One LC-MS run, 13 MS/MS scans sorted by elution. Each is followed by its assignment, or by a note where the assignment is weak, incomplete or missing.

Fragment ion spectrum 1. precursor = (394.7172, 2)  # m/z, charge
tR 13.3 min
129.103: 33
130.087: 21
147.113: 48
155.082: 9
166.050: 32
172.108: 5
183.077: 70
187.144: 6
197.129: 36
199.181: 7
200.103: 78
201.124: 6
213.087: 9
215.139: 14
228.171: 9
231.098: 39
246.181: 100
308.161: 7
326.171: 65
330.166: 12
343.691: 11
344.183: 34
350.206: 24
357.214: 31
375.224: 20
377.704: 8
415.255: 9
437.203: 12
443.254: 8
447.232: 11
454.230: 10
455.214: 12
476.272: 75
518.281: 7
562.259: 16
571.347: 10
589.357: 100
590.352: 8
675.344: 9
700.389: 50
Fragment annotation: 147.11 y1, 129.10 y1-H2O, 130.09 y1-NH3, 343.69 y6^2, 518.28 y4
Possible peptides:
  TPALEEK as its M+1 isotope 0.55
  ILDNGTR 0.05

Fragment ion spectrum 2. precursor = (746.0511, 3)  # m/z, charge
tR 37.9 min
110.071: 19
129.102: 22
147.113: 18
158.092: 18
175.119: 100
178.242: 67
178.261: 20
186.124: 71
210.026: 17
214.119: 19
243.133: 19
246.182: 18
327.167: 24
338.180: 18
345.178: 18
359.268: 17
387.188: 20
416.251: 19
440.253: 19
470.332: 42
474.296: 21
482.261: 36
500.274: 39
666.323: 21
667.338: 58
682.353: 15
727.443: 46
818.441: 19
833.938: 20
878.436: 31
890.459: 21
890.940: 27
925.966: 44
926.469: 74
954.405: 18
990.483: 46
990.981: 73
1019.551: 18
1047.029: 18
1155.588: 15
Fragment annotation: 175.12 y1, 926.47 y17^2 13C, 990.98 y18^2 13C, 990.48 y18^2, 925.97 y17^2, 890.46 y16^2, 818.44 y7, 110.07 Imm-H, 158.09 y1-NH3, 1047.03 y19^2, 682.35 y12-H2O^2, 1155.59 y10
Possible peptides:
  AALEANGARPEHAEGLVNYPR as its M+1 isotope 0.90
PTMs: none

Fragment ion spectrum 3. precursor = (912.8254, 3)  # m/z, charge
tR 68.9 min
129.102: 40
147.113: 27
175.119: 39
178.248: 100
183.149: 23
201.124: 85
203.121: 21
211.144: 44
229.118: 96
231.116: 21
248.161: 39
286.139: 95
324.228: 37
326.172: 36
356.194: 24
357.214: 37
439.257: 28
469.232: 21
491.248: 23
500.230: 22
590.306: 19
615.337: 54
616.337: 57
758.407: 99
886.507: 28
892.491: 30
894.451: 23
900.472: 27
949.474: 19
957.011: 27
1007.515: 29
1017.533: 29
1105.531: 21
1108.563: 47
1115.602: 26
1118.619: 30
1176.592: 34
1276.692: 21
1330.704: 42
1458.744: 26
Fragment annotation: 758.41 y7, 229.12 b2, 286.14 b3, 201.12 a2, 211.14 internal-PL, 1330.70 y12, 129.10 y1-H2O, 248.16 y2, 324.23 internal-PLI, 326.17 internal-DPL, 1118.62 y20^2, 886.51 y8, 439.26 internal-DPLI, 147.11 y1, 957.01 y17^2, 900.47 y16^2, 1458.74 y13, 1115.60 y10, 356.19 internal-LNQ, 183.15 internal-PL-CO, 491.25 y4, 500.23 b5, 590.31 y5
Possible peptides:
  VEGVDPLILNQVQSQTQKPAVQDTK as its M+1 isotope 0.99
PTMs: none

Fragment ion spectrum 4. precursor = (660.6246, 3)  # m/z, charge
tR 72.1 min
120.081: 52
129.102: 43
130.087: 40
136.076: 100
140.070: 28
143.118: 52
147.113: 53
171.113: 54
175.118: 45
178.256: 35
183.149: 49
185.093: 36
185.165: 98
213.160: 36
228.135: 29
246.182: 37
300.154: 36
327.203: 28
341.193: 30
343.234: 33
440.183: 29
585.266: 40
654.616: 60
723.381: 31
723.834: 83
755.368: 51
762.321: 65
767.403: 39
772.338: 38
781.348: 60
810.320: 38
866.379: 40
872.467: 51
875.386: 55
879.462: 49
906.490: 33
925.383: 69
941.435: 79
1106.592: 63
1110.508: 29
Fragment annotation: 136.08 Imm-Y, 723.83 y13^2, 781.35 y14^2, 654.62 precursor-H2O^3, 875.39 y16^2, 147.11 y1, 120.08 Imm-F, 129.10 y1-H2O, 866.38 y16-H2O^2, 130.09 y1-NH3, 772.34 y14-H2O^2, 246.18 y2, 343.23 y3, 327.20 internal-VQV
Possible peptides:
  ETSTDGYDAVQVGFEPVK and a calcium ion in place of two protons (+37.947 Da), position not fixed by the fragments 0.40

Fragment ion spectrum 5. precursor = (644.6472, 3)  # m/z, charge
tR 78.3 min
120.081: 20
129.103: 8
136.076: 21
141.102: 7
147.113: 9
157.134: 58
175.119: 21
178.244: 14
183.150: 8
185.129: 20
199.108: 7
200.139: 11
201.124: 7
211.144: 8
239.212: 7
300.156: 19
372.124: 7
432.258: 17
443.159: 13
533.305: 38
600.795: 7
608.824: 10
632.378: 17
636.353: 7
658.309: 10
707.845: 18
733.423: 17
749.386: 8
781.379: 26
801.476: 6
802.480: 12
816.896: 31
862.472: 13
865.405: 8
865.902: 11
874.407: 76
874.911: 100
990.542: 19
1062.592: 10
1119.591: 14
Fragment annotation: 874.91 y16^2 13C, 874.41 y16^2, 157.13 a2, 533.31 y5, 816.90 y15^2, 781.38 y14^2, 175.12 y1, 185.13 b2, 120.08 Imm-F, 300.16 b3, 707.85 y13^2, 733.42 y7, 432.26 y4, 632.38 y6, 862.47 y8, 865.90 y16-NH3^2, 658.31 y12^2, 865.41 y16-H2O^2, 201.12 internal-TV
Possible peptides:
  ALDAFVDSTQETVTGTVR, carrying a sodium ion in place of a proton (+21.982 Da) at an undetermined site 0.90

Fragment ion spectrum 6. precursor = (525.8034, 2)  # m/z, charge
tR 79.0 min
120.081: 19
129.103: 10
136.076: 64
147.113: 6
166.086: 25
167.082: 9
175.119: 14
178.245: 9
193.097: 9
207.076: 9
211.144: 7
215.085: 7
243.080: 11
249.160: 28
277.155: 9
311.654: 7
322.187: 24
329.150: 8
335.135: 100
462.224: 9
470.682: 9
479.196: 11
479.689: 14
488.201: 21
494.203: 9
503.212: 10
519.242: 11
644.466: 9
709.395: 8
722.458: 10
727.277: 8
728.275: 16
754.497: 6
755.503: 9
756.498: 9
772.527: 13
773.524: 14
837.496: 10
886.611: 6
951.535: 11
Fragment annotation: 136.08 Imm-Y, 166.09 y1, 120.08 Imm-F, 951.54 y8, 837.50 y7, 722.46 b7, 329.15 y2, 709.40 y6
Possible peptides:
  VNKPLLGYF 0.85
PTMs: none
Error: +1.2 ppm

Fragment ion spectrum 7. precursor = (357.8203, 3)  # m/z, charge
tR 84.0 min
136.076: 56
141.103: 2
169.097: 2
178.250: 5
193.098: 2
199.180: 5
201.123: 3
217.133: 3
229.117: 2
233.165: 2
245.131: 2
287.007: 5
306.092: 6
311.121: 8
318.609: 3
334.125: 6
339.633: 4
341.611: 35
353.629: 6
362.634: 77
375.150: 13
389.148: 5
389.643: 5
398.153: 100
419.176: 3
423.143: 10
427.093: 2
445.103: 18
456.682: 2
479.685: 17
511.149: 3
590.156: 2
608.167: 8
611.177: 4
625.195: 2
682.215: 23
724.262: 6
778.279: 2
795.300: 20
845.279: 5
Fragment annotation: no assignments
Possible peptides: no peptide assigned

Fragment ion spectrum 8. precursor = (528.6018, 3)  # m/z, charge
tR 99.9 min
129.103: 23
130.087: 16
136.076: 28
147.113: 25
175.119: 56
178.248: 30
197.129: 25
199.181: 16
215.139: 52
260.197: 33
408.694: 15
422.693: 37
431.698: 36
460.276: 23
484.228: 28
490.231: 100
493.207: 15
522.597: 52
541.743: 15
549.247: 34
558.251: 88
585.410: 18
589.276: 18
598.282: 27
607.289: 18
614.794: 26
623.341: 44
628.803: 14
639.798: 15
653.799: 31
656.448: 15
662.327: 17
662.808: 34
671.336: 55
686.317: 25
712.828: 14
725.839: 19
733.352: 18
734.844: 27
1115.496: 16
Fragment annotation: 558.25 y9^2, 671.34 y11^2, 215.14 a2, 522.60 precursor-H2O^3, 623.34 y5, 549.25 y9-H2O^2, 260.20 y2, 136.08 Imm-Y, 614.79 y10^2, 147.11 y1, 460.28 y4, 129.10 y1-H2O, 733.35 b6, 662.33 y11-H2O^2, 130.09 y1-NH3, 1115.50 y9
Possible peptides:
  EILIPEEVYAEIK with a calcium ion in place of two protons (+37.947 Da) (unlocalised) 0.90
Organism: Moorella thermoacetica

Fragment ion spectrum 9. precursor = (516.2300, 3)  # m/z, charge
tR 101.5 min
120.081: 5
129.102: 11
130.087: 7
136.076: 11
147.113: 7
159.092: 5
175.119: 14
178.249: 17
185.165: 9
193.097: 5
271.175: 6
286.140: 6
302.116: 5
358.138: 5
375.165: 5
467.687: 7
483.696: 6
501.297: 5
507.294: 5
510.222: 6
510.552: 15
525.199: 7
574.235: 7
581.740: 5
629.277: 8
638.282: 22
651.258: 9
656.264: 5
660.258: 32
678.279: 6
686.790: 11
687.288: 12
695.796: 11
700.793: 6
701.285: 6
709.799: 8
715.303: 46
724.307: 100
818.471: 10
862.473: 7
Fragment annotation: 724.31 y12^2, 715.30 y12-H2O^2, 638.28 y10^2, 510.55 precursor-NH3^3, 687.29 y11-NH3^2, 129.10 a2, 695.80 y11^2, 686.79 y11-H2O^2, 629.28 y10-H2O^2, 130.09 y1-NH3, 147.11 y1, 467.69 y7^2, 525.20 y8^2, 286.14 internal-GDL, 510.22 precursor-H2O^3, 581.74 y9^2, 302.12 internal-DW, 120.08 Imm-F, 159.09 Imm-W
Possible peptides:
  VGDLLDWEEFSAK + a calcium ion in place of two protons (+37.947 Da) (site open) 0.90

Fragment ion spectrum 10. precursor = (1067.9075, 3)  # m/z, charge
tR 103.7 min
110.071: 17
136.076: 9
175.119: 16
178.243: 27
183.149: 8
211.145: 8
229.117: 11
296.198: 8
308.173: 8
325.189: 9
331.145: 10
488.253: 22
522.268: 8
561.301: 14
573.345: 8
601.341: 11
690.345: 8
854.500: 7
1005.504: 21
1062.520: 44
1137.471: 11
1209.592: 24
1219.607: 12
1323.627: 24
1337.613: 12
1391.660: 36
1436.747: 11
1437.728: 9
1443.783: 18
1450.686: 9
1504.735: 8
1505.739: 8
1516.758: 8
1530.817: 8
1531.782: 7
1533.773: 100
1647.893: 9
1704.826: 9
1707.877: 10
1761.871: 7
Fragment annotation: 1443.78 y13, 110.07 Imm-H, 175.12 y1, 136.08 Imm-Y, 1530.82 y14, 308.17 b3
Possible peptides:
  VAHTLASGNVLEHIDLSPEYSIVEIVAPAR as its M+1 isotope 0.60

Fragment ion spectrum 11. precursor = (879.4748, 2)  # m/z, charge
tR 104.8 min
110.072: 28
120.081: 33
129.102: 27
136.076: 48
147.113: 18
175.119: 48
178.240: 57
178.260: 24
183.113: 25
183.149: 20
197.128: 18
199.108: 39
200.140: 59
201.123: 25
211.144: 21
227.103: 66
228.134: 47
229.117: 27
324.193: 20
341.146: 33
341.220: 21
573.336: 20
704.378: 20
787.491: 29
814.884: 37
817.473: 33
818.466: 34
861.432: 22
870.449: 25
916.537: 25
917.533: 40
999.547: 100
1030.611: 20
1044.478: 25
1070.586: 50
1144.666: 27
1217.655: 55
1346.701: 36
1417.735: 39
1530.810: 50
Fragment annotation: 999.55 y9, 200.14 a2, 1217.66 y11, 1530.81 y14, 1070.59 y10, 175.12 y1, 228.13 b2, 1417.74 y13, 1346.70 y12, 120.08 Imm-F, 229.12 internal-DL, 201.12 internal-DL-CO, 341.22 b3, 324.19 b3-NH3
Possible peptides:
  QVLAEFAPDLEVITGR 0.90
PTMs: none
Error: -0.5 ppm

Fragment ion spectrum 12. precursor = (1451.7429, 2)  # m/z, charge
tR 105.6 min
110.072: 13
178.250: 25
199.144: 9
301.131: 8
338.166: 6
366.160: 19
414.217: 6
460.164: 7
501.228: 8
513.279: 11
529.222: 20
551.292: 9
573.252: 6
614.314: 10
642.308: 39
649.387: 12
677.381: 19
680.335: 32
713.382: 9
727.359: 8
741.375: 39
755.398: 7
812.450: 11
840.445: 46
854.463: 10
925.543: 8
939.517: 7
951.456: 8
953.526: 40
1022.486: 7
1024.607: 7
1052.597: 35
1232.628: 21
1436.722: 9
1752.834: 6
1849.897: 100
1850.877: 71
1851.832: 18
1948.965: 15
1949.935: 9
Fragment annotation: 1849.90 y18, 840.45 b7, 953.53 b8, 642.31 internal-PMHYL, 741.38 internal-PMHYLV, 1052.60 b9, 680.34 y6, 1232.63 y12, 529.22 internal-PMHY, 677.38 b6, 366.16 internal-PMH, 1948.97 y19, 110.07 Imm-H, 649.39 a6, 812.45 a7, 513.28 internal-HYLV, 199.14 b2, 1436.72 y14, 551.29 y5, 951.46 y9, 301.13 internal-HY, 1022.49 y10, 1024.61 a9, 414.22 internal-HYL, 1752.83 y17
Possible peptides:
  VVLPMHYLVPGMQGFPIAGVDEFTAGR as its M+1 isotope 0.90
PTMs: none

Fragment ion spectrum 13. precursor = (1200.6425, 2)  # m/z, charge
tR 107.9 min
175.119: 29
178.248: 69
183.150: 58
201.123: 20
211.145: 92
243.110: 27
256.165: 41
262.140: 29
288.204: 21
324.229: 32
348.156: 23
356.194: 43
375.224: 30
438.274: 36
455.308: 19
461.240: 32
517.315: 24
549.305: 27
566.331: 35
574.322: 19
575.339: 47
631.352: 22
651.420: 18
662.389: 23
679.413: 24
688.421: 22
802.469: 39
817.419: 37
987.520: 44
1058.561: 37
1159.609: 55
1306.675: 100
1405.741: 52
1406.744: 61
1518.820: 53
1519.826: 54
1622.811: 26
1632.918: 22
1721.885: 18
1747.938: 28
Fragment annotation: 211.15 b2, 183.15 a2, 575.34 y5, 356.19 internal-LNQ, 802.47 y7, 438.27 b4, 566.33 b5, 324.23 b3, 375.22 y3, 262.14 y2, 549.31 b5-NH3, 1622.81 y14, 679.41 b6, 662.39 b6-NH3, 688.42 y6, 1721.89 y15, 651.42 a6
Possible peptides:
  PLLNQLVDDFNETVNLSILDK 0.99
PTMs: none
Error: +5.0 ppm

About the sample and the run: Biological source: Moorella thermoacetica ATCC 39073. Experimental condition: strain: ATCC 39073. The protease used was trypsin. Measured on Orbitrap Fusion Lumos (HCD).